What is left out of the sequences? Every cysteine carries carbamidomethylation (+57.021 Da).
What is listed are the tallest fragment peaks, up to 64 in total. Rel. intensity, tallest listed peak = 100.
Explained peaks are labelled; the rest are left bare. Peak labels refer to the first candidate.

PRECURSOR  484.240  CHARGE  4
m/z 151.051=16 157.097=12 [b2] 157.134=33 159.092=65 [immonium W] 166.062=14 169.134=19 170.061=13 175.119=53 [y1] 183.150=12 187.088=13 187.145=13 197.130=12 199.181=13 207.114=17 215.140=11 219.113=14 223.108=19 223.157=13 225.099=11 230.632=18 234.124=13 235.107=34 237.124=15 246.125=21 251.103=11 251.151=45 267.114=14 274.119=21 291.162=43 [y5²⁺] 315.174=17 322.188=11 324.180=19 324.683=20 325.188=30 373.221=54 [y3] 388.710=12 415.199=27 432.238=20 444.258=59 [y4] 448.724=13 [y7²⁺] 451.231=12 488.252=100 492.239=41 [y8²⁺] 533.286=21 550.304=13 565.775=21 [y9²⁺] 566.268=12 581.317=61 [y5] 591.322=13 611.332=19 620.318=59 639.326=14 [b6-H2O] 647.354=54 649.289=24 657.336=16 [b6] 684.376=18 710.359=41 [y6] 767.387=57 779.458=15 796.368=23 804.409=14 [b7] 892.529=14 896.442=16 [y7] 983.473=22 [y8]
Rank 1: GVLHSYFFSWEHAPTR
Confidence: firm
Modifications: none | Elemental formula: C92H124N24O23 | Theoretical neutral mass: 1932.9271 Da | Matched intensity: 34% | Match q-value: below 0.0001 | From protein: C-type lectin domain-containing protein (100329158, A0A8R2C7J8) | Position in protein: 92-107 | Species: Bombyx mori | Precursor neutral mass: 1932.931 Da | Order not shown by the fragments: G1-V2, L3-Y6, P14-T15

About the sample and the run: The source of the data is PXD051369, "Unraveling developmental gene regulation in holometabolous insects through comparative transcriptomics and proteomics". Source species: Bombyx mori. The sample: material: whole animal; time: pupa, day 3 post-pupation; stage: pupa. Digestion enzyme: trypsin. Acquisition: HCD on Orbitrap Exploris 480.